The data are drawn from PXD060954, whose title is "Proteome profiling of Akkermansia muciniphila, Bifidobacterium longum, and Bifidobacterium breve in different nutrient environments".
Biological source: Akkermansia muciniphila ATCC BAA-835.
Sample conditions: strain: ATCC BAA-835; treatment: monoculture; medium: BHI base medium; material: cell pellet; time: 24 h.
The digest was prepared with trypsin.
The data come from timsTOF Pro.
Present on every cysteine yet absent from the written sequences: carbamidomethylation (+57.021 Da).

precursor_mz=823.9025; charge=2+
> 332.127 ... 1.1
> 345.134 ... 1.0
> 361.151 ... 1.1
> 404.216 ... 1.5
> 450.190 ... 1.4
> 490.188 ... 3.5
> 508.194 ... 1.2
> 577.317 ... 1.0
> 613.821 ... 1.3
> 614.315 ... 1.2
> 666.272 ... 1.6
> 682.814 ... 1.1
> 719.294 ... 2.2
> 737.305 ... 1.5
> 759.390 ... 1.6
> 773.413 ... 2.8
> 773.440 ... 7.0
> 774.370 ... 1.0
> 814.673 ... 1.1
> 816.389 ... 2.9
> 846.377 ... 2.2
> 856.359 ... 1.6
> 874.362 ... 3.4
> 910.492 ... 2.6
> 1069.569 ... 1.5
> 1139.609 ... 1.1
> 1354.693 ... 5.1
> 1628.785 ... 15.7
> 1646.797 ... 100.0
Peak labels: y5 577.317, y7 +PV 773.440, y8 +H 910.492, y11 +ASA 1139.609, y12^2+ +S 613.821, y14 +GA 1354.693, y15^2+ +Y 759.390, b7 666.272, b8 +A 737.305, b9 +H 874.362, b3-H2O 332.127, b5-H2O 490.188, b8-H2O 719.294, b9-H2O 856.359, a9 846.377, prec 1646.797
Shortlist: {"EYGASASAHPVTDTLK": "99%"}
Molecular formula: C71H111N19O26
Calculated monoisotopic mass: 1645.7948 Da
Share of listed intensity explained: 80%
Cleavages seen: 8 of 15
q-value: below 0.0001
From protein: 2-C-methyl-D-erythritol 4-phosphate cytidylyltransferase (Amuc_0068, B2ULC4)
Species: Akkermansia muciniphila
Observed mass: 1645.790 Da
Order taken from the database: G3-A4, A6-S7, P10-V11, T12-K16